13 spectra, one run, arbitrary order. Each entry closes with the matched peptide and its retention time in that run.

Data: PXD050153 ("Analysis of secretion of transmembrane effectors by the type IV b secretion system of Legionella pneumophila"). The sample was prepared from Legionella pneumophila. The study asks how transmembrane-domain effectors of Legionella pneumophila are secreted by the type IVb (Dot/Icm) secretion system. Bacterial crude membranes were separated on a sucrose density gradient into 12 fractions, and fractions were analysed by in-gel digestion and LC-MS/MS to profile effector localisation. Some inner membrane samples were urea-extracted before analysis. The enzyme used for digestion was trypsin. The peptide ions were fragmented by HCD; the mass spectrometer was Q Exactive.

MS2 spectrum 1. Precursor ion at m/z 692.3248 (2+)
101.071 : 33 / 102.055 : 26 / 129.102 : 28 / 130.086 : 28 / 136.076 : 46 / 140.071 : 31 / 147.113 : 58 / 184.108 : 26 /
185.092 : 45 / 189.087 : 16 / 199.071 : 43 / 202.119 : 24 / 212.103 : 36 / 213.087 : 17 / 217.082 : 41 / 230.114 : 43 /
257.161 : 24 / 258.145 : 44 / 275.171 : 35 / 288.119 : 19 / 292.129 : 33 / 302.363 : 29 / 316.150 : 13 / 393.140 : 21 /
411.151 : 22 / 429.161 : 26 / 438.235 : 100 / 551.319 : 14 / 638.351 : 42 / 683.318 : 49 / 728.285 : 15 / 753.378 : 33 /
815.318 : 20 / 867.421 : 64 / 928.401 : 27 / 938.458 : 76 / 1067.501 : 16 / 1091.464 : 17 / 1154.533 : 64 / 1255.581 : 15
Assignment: QTSEANDSIYQK
Confidence in the match: 99%
Other candidates: n/a
Fragment assignments:
147.11 y1
275.17 y2
438.24 y3
551.32 y4
638.35 y5
753.38 y6
867.42 y7
938.46 y8
1067.50 y9
1154.53 y10
1255.58 y11
230.11 b2
129.10 y1-H2O
130.09 y1-NH3
257.16 y2-H2O
258.15 y2-NH3
212.10 b2-H2O
213.09 b2-NH3
429.16 b4-NH3
728.29 b7-H2O
815.32 b8-H2O
928.40 b9-H2O
1091.46 b10-H2O
101.07 a1
202.12 a2
683.32 prec-H2O++
189.09 internal-TS
199.07 internal-SE-H2O
217.08 internal-SE
288.12 internal-SEA
292.13 internal-YQ
316.15 internal-DSI
102.06 immonium E
136.08 immonium Y
Eluted at 12.0 min

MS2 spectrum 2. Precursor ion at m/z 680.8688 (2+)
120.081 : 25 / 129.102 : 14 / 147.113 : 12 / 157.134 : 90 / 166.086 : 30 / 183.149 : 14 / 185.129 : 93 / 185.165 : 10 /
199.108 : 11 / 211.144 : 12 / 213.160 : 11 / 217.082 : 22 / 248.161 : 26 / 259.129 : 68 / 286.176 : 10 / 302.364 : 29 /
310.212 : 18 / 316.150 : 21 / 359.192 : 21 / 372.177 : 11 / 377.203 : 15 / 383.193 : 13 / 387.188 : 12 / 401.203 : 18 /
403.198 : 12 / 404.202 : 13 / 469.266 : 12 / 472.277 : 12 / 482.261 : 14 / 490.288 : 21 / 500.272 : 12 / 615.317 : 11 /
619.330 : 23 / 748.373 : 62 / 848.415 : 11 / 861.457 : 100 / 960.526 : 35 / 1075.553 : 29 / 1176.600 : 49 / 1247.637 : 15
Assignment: LATDVIEELETK
Confidence in the match: 90%
Other candidates: n/a
Fragment assignments:
147.11 y1
248.16 y2
377.20 y3
490.29 y4
619.33 y5
748.37 y6
861.46 y7
960.53 y8
1075.55 y9
1176.60 y10
1247.64 y11
185.13 b2
286.18 b3
401.20 b4
500.27 b5
129.10 y1-H2O
359.19 y3-H2O
472.28 y4-H2O
615.32 y11-H2O++
383.19 b4-H2O
482.26 b5-H2O
157.13 a2
185.17 internal-VI-CO
213.16 internal-VI
217.08 internal-TD
316.15 internal-TDV
372.18 internal-IEE
387.19 internal-ATDV
Eluted at 37.8 min

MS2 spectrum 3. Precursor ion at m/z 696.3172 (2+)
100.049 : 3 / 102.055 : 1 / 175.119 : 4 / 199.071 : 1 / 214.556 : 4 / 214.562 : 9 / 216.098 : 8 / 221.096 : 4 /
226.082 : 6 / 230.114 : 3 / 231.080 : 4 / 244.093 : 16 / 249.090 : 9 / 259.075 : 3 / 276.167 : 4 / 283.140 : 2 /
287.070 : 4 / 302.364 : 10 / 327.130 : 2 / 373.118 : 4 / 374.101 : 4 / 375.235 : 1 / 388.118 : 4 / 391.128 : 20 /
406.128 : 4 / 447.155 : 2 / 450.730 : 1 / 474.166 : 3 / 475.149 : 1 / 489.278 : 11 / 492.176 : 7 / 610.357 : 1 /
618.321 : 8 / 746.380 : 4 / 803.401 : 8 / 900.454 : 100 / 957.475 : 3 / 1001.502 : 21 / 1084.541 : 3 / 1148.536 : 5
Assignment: NEM(+15.99)TPGQEGGVTR
Confidence in the match: 99%
Other candidates: n/a
Fragment assignments:
175.12 y1
276.17 y2
375.24 y3
489.28 y5
618.32 y6
746.38 y7
803.40 y8
900.45 y9
450.73 y9++
1001.50 y10
1148.54 y11
244.09 b2
391.13 b3
492.18 b4
1084.54 y11-CH4SO
226.08 b2-H2O
327.13 b3-CH4SO
373.12 b3-H2O
374.10 b3-NH3
474.17 b4-H2O
475.15 b4-NH3
216.10 a2
221.10 internal-M(+15.99)T-CO
231.08 internal-M(+15.99)T-H2O
249.09 internal-M(+15.99)T
283.14 internal-PGQ
102.06 immonium E
Eluted at 9.9 min

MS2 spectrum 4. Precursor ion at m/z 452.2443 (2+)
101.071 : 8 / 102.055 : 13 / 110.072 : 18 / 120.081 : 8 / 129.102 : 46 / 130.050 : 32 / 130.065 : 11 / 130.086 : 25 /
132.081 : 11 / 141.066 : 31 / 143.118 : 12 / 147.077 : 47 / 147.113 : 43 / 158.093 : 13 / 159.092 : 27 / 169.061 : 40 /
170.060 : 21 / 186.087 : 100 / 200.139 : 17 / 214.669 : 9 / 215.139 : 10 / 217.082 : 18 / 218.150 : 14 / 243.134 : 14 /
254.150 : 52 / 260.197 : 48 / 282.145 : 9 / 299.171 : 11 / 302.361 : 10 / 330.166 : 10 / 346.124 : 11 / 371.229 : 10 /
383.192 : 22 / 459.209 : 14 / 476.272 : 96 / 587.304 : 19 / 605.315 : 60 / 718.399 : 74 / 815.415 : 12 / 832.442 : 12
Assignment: ANLESEIK
Confidence in the match: 99%
Other candidates: n/a
Fragment assignments:
147.11 y1
260.20 y2
476.27 y4
605.32 y5
718.40 y6
832.44 y7
186.09 b2
299.17 b3
129.10 y1-H2O
130.09 y1-NH3
371.23 y3-H2O
587.30 y5-H2O
815.42 y7-NH3
169.06 b2-NH3
282.15 b3-NH3
158.09 a2
215.14 internal-LE-CO
217.08 internal-ES
243.13 internal-LE
330.17 internal-LES
346.12 internal-ESE
459.21 internal-LESE
102.06 immonium E
Eluted at 17.0 min

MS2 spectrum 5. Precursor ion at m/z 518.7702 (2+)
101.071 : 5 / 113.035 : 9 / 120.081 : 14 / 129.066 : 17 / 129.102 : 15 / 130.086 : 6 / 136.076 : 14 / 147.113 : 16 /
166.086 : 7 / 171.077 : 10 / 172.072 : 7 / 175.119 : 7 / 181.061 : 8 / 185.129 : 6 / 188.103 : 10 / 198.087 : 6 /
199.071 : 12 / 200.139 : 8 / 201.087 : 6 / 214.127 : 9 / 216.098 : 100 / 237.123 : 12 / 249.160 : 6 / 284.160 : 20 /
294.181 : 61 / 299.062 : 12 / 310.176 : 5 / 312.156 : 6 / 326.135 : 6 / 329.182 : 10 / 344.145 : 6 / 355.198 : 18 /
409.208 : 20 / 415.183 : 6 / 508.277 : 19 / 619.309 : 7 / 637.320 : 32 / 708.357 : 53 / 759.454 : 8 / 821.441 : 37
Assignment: TNLAEVDFK
Confidence in the match: 99%
Other candidates: n/a
Fragment assignments:
147.11 y1
294.18 y2
409.21 y3
508.28 y4
637.32 y5
708.36 y6
821.44 y7
216.10 b2
329.18 b3
129.10 y1-H2O
130.09 y1-NH3
619.31 y5-H2O
198.09 b2-H2O
199.07 b2-NH3
312.16 b3-NH3
188.10 a2
185.13 internal-LA
201.09 internal-AE
326.14 internal-EVD-H2O
344.15 internal-EVD
415.18 internal-AEVD
120.08 immonium F
Eluted at 25.2 min

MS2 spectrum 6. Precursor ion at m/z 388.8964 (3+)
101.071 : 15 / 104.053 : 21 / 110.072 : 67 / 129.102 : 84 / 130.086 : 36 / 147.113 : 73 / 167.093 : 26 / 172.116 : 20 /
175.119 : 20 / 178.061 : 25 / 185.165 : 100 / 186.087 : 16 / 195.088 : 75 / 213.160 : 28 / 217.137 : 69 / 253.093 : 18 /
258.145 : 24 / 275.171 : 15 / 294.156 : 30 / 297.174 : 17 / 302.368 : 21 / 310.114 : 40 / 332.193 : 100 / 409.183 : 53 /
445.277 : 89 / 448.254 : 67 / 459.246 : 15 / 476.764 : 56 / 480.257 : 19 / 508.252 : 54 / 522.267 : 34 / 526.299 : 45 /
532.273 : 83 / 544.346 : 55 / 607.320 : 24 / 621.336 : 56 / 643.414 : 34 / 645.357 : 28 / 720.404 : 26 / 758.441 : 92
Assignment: IVGHDVVIGQK
Confidence in the match: 99%
Other candidates: n/a
Fragment assignments:
147.11 y1
275.17 y2
332.19 y3
445.28 y4
544.35 y5
643.41 y6
758.44 y7
448.25 y8++
476.76 y9++
526.30 y10++
213.16 b2
522.27 b5
621.34 b6
720.40 b7
129.10 y1-H2O
130.09 y1-NH3
258.15 y2-NH3
185.17 a2
167.09 internal-GH-CO
186.09 internal-GQ
195.09 internal-GH
253.09 internal-HD
294.16 internal-VGH
310.11 internal-GHD
409.18 internal-VGHD
101.07 immonium Q
110.07 immonium H
Eluted at 15.0 min

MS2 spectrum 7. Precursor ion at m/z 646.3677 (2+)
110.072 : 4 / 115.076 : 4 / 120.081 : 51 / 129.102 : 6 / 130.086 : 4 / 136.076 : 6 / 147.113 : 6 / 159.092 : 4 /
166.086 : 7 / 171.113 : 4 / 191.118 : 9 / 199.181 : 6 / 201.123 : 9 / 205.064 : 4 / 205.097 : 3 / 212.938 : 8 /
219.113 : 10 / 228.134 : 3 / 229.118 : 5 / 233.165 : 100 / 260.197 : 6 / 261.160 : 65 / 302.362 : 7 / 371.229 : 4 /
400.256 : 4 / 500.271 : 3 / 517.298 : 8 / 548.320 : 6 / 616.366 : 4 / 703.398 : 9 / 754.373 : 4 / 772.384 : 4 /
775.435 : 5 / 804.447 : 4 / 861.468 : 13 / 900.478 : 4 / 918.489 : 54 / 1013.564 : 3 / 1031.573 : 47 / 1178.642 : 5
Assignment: IFLGGTSVQELK
Confidence in the match: 99%
Other candidates: n/a
Fragment assignments:
147.11 y1
260.20 y2
517.30 y4
616.37 y5
703.40 y6
804.45 y7
861.47 y8
918.49 y9
1031.57 y10
1178.64 y11
261.16 b2
775.44 b8
129.10 y1-H2O
130.09 y1-NH3
371.23 y3-H2O
500.27 y4-NH3
900.48 y9-H2O
1013.56 y10-H2O
233.17 a2
171.11 internal-LG
228.13 internal-VQ
120.08 immonium F
Eluted at 31.8 min

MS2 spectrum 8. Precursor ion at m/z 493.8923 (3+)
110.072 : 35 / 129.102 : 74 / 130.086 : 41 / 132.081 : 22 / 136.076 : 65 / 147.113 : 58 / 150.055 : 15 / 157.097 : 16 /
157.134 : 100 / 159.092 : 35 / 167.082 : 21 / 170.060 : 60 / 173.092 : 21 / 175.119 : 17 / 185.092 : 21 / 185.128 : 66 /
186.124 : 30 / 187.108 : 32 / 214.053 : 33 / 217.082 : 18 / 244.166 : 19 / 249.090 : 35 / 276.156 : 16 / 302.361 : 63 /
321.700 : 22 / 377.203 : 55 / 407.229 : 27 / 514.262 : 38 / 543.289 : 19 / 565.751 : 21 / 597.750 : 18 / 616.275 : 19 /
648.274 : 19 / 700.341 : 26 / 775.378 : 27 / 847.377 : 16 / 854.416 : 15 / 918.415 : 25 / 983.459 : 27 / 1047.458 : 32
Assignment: LATM(+15.99)EAM(+15.99)WHTEK
Confidence in the match: 99%
Other candidates: n/a
Fragment assignments:
147.11 y1
276.16 y2
377.20 y3
514.26 y4
700.34 y5
847.38 y6
918.42 y7
1047.46 y8
597.75 y9++
648.27 y10++
185.13 b2
129.10 y1-H2O
130.09 y1-NH3
854.42 y7-CH4SO
983.46 y8-CH4SO
565.75 y9-CH4SO++
616.28 y10-CH4SO++
157.13 a2
173.09 internal-AT
249.09 internal-TM(+15.99)
110.07 immonium H
159.09 immonium W
Eluted at 14.4 min

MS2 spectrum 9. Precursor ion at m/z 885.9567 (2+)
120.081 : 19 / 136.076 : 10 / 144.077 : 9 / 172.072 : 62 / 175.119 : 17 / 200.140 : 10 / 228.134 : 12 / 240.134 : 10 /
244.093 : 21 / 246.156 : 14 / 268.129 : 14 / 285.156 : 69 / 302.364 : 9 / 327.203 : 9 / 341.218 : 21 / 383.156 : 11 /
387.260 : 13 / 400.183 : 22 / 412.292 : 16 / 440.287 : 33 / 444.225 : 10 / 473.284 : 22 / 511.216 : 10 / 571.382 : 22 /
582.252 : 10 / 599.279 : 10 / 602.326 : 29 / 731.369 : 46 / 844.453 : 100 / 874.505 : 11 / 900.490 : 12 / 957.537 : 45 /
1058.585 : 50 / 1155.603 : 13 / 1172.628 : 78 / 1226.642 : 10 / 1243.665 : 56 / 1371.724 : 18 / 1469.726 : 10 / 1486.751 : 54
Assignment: NGIDQANTILEENIAR
Confidence in the match: 99%
Other candidates: n/a
Fragment assignments:
175.12 y1
246.16 y2
473.28 y4
602.33 y5
731.37 y6
844.45 y7
957.54 y8
1058.59 y9
1172.63 y10
1243.67 y11
1371.72 y12
1486.75 y13
172.07 b2
285.16 b3
400.18 b4
599.28 b6
1155.60 y10-NH3
1226.64 y11-NH3
1469.73 y13-NH3
268.13 b3-NH3
383.16 b4-NH3
511.22 b5-NH3
582.25 b6-NH3
144.08 a2
200.14 internal-NI-CO
228.13 internal-NI
244.09 internal-DQ
Eluted at 35.1 min

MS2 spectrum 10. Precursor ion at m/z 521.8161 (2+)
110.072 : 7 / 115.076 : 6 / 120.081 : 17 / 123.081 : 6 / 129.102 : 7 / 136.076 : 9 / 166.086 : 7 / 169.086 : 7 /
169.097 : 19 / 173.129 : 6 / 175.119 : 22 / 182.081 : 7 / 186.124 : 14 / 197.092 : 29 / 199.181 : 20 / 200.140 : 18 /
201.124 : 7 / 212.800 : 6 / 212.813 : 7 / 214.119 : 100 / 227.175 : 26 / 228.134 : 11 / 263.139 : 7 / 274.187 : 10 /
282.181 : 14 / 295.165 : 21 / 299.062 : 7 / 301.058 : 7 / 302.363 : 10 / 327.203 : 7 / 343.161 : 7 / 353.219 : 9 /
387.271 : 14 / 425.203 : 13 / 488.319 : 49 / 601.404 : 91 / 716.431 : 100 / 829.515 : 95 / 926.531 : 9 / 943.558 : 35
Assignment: VNLDLTIVR
Confidence in the match: 99%
Other candidates: n/a
Fragment assignments:
175.12 y1
274.19 y2
387.27 y3
488.32 y4
601.40 y5
716.43 y6
829.52 y7
943.56 y8
214.12 b2
327.20 b3
926.53 y8-NH3
197.09 b2-NH3
425.20 b4-NH3
186.12 a2
200.14 internal-NL-CO
228.13 internal-NL
343.16 internal-NLD
Eluted at 34.5 min

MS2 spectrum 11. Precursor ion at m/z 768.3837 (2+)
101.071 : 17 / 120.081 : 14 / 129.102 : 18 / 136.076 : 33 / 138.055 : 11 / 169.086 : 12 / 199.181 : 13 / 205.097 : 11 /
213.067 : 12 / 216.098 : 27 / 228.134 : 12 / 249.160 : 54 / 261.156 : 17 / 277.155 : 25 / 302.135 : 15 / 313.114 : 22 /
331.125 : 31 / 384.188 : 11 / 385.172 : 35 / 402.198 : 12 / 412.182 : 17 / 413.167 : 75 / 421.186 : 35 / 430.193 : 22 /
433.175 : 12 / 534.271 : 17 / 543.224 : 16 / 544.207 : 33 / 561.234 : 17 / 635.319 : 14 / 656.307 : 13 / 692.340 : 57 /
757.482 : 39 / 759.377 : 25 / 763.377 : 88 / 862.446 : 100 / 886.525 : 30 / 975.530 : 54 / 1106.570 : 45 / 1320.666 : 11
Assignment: QSDVMIVAGTLC(+57.02)NK
Confidence in the match: 99%
Other candidates: n/a
Fragment assignments:
261.16 y2
421.19 y3
534.27 y4
635.32 y5
692.34 y6
763.38 y7
862.45 y8
975.53 y9
1106.57 y10
1320.67 y12
216.10 b2
331.13 b3
430.19 b4
561.23 b5
129.10 y1-H2O
313.11 b3-H2O
412.18 b4-H2O
413.17 b4-NH3
543.22 b5-H2O
544.21 b5-NH3
656.31 b6-H2O
101.07 a1
402.20 a4
759.38 prec-H2O++
228.13 internal-VAG
302.14 internal-SDV
433.18 internal-SDVM
Eluted at 31.7 min

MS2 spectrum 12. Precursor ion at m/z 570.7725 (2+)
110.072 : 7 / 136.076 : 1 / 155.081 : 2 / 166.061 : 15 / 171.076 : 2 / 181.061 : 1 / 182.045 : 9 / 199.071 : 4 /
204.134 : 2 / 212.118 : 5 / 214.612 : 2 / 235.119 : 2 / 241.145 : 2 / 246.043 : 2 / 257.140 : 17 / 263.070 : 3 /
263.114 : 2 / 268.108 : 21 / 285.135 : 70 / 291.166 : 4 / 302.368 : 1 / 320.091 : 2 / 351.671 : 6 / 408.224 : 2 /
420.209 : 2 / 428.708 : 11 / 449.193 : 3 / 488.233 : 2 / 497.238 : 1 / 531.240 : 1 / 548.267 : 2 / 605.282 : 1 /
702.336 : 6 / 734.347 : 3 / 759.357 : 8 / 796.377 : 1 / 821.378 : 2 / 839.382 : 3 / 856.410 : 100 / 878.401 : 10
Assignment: FHPGPGVGC(+57.02)GR
Confidence in the match: 99%
Other candidates: n/a
Fragment assignments:
449.19 y4
548.27 y5
605.28 y6
702.34 y7
351.67 y7++
759.36 y8
856.41 y9
428.71 y9++
497.24 y10++
285.14 b2
839.38 y9-NH3
257.14 a2
155.08 internal-PG
235.12 internal-HP
408.22 internal-PGPGV
110.07 immonium H
Eluted at 11.6 min

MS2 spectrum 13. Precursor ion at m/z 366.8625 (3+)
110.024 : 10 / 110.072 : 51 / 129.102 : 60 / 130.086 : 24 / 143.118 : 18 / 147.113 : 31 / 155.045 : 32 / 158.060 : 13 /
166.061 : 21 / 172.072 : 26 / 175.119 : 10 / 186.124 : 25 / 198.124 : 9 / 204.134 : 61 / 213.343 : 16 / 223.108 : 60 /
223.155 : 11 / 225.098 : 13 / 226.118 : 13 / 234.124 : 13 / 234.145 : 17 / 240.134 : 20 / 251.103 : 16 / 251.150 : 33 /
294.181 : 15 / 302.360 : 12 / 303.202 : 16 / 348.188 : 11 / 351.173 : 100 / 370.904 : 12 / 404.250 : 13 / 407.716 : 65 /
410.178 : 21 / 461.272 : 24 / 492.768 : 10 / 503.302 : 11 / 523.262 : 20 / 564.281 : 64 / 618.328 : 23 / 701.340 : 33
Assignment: NGIIHC(+57.02)TVGK
Confidence in the match: 99%
Other candidates: n/a
Fragment assignments:
147.11 y1
204.13 y2
303.20 y3
404.25 y4
564.28 y5
701.34 y6
351.17 y6++
407.72 y7++
492.77 y9++
172.07 b2
129.10 y1-H2O
130.09 y1-NH3
186.12 y2-H2O
155.05 b2-NH3
223.16 internal-IH-CO
251.15 internal-IH
110.07 immonium H
Eluted at 12.5 min